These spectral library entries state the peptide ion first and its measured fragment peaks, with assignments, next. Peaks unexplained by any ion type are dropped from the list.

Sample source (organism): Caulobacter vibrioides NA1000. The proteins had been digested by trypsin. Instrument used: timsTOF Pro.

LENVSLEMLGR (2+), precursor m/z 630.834
232.139;4 [y2+] 244.091;2 [internal EN] 345.222;6 [y3+] 357.175;30 [b3+] 428.251;12 [a4+]
456.247;13 [b4+] 476.265;14 [y4+] 500.767;2 [y9-H2O++] 501.260;3 [y9-NH3++] 543.274;5 [b5+]
587.294;4 [y5-H2O+] 605.307;26 [y5+] 621.822;3 [precursor-H2O++] 622.317;6 [precursor-NH3++] 718.389;32 [y6+]
787.410;8 [y7-H2O+] 805.422;100 [y7+] 886.482;3 [y8-H2O+] 904.491;19 [y8+] 1018.532;44 [y9+]
1129.558;3 [y10-H2O+] 1147.574;7 [y10+]
Assignment confidence: very strong, 99%

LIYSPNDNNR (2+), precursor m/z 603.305
365.169;13 [y6++] 390.236;9 [b3+] 403.206;17 [y3+] 518.236;7 [y4+] 594.294;21 [precursor-H2O++]
632.272;18 [y5+] 712.296;16 [y6-NH3+] 729.327;92 [y6+] 816.360;37 [y7+] 979.423;100 [y8+]
Assignment confidence: strong, 90%

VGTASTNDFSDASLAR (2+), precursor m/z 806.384
240.132;6 [b3-H2O+] 311.171;16 [b4-H2O+] 359.244;3 [y3+] 398.200;7 [b5-H2O+] 416.212;6 [b5+]
418.156;4 [internal STND] 446.270;8 [y4+] 499.251;4 [b6-H2O+] 517.267;4 [b6+] 517.309;21 [y5+]
613.283;5 [b7-H2O+] 632.334;15 [y6+] 719.365;30 [y7+] 728.318;3 [b8-H2O+] 797.379;13 [precursor-H2O++]
866.442;16 [y8+] 1095.507;24 [y10+] 1178.535;7 [y11-H2O+] 1196.548;17 [y11+] 1283.577;19 [y12+]
1354.619;7 [y13+] 1611.762;100 [precursor+]
Assignment confidence: very strong, 99%

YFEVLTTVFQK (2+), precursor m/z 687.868
258.145;7 [y2-NH3+] 283.142;100 [a2+] 311.138;83 [b2+] 376.189;16 [internal FEV] 412.190;5 [a3+]
422.239;52 [y3+] 440.182;84 [b3+] 449.240;6 [internal TTVF] 511.252;7 [a4+] 521.307;25 [y4+]
539.249;37 [b4+] 622.351;79 [y5+] 652.333;7 [b5+] 723.404;75 [y6+] 836.489;92 [y7+]
935.557;78 [y8+] 1046.590;10 [y9-H2O+] 1064.599;86 [y9+] 1211.674;6 [y10+] 1212.676;6 [y10+ 13C]
Assignment confidence: very strong, 99%

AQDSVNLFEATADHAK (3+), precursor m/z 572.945
324.129;10 [internal ADH] 355.209;26 [y3+] 375.204;10 [internal NLF] 416.178;25 [internal DSVN] 470.232;33 [y4+]
495.233;12 [y9++] 495.739;13 [y9++ 13C] 523.256;14 [y5-H2O+] 541.270;29 [y5+] 597.252;28 [b6-H2O+]
615.279;18 [b6+] 642.323;54 [y6+] 695.350;13 [y7-H2O+] 696.344;10 [y7-NH3+] 700.362;11 [a7+]
711.332;12 [b7-NH3+] 713.358;97 [y7+] 728.357;46 [b7+] 824.390;25 [y8-H2O+] 842.401;100 [y8+]
971.459;13 [y9-H2O+] 989.465;56 [y9+] 1102.554;21 [y10+] 1216.600;20 [y11+] 1402.692;14 [y13+]
1517.735;24 [y14+]
Assignment confidence: very strong, 99%